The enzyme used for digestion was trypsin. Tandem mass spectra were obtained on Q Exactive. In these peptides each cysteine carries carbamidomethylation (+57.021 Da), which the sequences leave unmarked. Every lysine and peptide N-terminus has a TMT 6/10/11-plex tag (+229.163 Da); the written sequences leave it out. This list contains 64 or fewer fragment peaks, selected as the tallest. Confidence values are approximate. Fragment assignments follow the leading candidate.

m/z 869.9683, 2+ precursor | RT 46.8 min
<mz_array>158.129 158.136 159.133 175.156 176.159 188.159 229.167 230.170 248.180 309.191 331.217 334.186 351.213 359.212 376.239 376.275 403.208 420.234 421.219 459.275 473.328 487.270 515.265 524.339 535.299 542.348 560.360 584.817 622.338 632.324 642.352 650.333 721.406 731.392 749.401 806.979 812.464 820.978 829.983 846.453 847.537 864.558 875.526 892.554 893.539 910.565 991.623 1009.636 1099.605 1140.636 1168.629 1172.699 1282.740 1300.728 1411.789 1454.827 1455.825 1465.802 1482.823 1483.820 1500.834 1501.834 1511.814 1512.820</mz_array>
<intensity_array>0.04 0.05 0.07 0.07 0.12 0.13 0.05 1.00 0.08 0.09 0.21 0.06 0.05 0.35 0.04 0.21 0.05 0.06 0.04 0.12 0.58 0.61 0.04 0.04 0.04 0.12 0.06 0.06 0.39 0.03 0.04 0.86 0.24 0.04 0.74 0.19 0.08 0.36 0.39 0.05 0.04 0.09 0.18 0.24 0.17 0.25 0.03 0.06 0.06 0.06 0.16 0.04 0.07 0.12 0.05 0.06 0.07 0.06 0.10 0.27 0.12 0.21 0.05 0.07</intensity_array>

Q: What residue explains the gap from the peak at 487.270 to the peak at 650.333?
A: The residue mass of tyrosine (Y) is 163.063, which matches the gap of 163.063.

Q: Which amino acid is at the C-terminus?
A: Lysine (K)

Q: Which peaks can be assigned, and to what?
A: 376.275 = y_1 +K; 473.328 = y_2 +P; 359.212 = b_1 +E; 487.270 = b_2 +Q; 650.333 = b_3 +Y; 749.401 = b_4 +V; 846.453 = b_5 +P; 1099.605 = b_7 +PR; 542.348 = y_3-H3PO4; 892.554 = y_6-H3PO4; 991.623 = y_7-H3PO4; 1282.740 = y_9-H3PO4; 632.324 = b_3-H2O; 731.392 = b_4-H2O; 1168.629 = b_8-H3PO4; 584.817 = b_8-H3PO4++; 331.217 = a_1; 459.275 = a_2; 622.338 = a_3; 721.406 = a_4; 820.978 = parent-H3PO4++; 351.213 = int. PPR; 230.170 = cleaved tag

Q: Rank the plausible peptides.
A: EQYVPPRS[Phospho]PK
P(correct): 0.99

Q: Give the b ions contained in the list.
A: b1, b2, b3, b4, b5 and b7.

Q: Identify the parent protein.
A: La-related protein 4 (LARP4, Q71RC2), residues 715 to 724.